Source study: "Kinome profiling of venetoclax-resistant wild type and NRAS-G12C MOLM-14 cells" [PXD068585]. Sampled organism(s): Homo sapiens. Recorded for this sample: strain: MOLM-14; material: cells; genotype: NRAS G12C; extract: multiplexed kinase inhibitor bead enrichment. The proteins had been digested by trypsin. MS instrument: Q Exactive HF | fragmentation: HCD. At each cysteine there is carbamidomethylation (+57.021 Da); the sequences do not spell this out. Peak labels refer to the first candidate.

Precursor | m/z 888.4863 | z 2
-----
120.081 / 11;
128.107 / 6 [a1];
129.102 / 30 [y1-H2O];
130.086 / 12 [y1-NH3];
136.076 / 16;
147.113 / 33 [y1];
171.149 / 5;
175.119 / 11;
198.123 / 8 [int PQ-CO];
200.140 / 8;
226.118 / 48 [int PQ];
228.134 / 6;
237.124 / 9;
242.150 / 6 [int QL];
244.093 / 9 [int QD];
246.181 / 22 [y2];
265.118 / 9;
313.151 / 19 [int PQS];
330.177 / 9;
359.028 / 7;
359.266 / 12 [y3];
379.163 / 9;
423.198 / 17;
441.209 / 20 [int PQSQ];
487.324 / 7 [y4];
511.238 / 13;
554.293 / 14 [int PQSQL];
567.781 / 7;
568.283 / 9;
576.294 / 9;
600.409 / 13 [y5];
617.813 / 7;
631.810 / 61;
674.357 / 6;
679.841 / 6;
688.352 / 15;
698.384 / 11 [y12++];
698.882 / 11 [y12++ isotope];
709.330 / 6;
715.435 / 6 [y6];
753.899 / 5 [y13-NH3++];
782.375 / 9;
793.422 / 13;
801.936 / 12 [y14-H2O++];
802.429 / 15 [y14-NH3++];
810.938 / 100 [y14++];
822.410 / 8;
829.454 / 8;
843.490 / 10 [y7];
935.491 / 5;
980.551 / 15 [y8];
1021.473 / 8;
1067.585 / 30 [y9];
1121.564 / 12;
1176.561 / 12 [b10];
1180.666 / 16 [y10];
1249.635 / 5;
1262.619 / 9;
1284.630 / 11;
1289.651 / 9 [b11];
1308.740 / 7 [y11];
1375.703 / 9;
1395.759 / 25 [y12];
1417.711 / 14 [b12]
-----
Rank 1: [Acetyl]-LPQSQLSHQDLQLVK
Probability correct: 90%
Lower-ranked matches: none
Modifications: acetylation on the N-terminus
Error: +0.2 ppm
Backbone bonds with an ion: 13 of 14
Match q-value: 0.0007
Species: Homo sapiens
Observed mass: 1774.958 Da